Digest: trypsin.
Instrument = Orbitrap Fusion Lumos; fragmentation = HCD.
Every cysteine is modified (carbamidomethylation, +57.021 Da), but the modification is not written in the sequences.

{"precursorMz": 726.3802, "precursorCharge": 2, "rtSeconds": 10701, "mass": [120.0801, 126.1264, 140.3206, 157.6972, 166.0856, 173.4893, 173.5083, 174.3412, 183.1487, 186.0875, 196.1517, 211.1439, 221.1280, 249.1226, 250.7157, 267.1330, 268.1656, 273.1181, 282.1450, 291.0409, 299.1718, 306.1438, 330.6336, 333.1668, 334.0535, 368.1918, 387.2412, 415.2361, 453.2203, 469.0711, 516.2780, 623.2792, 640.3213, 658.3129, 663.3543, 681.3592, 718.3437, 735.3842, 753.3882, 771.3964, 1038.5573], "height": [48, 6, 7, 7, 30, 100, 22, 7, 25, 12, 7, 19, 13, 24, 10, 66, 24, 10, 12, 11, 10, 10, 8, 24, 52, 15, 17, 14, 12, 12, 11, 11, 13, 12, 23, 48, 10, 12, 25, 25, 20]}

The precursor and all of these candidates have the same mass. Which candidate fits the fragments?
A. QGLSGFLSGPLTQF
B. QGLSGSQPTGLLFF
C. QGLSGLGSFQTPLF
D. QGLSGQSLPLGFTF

D. Count of matched b and y ions: 3 for A, 4 for B, 3 for C and 8 for D.

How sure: near certain, 99%
Ion assignments:
120.0801 → imm(F)
166.0856 → y1
183.1487 → internal LP-CO
186.0875 → b2
211.1439 → internal LP
249.1226 → y2-H2O
267.1330 → y2
268.1656 → internal PLG
273.1181 → internal SGQ
282.1450 → b3-NH3
299.1718 → b3
306.1438 → internal GFT
368.1918 → b4-H2O
415.2361 → internal PLGF
516.2780 → internal PLGFT
658.3129 → b7
663.3543 → y6-H2O
681.3592 → y6
753.3882 → b8-H2O
771.3964 → b8
1038.5573 → b11